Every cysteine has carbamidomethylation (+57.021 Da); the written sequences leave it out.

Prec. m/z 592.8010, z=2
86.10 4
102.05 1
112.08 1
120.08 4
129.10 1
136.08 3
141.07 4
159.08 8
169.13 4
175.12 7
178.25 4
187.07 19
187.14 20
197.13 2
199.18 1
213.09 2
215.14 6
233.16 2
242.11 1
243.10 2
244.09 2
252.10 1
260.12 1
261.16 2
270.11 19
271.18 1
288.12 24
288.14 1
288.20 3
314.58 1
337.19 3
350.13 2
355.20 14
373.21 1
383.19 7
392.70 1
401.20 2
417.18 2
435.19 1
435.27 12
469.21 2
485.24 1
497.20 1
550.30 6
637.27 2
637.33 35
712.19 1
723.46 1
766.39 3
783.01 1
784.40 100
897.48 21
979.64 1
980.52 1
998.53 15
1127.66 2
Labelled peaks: 175.12 [y1] | 288.20 [y2] | 435.27 [y3] | 550.30 [y4] | 637.33 [y5] | 784.40 [y6] | 392.70 [y6++] | 897.48 [y7] | 998.53 [y8] | 187.07 [b2] | 288.12 [b3] | 401.20 [b4] | 271.18 [y2-NH3] | 766.39 [y6-H2O] | 980.52 [y8-H2O] | 270.11 [b3-H2O] | 383.19 [b4-H2O] | 159.08 [a2] | 260.12 [a3] | 373.21 [a4] | 187.14 [internal TI-CO] | 197.13 [internal TI-H2O] | 215.14 [internal TI] | 233.16 [internal IF-CO] | 261.16 [internal IF] | 350.13 [internal FSD] | 497.20 [internal FSDF] | 86.10 [immonium L/I] | 102.05 [immonium E] | 120.08 [immonium F]
Interpretation: GETIFSDFIR
Posterior probability: 99%
Precursor mass error: +0.1 ppm
Matched intensity: 85%
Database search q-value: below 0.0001
Observed mass: 1183.587 Da
Order not shown by the fragments: G1-E2

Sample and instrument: The sample originates from Prevotella intermedia ATCC 25611 = DSM 20706. Sample conditions: strain: ATCC 25611. Proteolytic enzyme: trypsin. What were the spectra measured on? Orbitrap Fusion Lumos.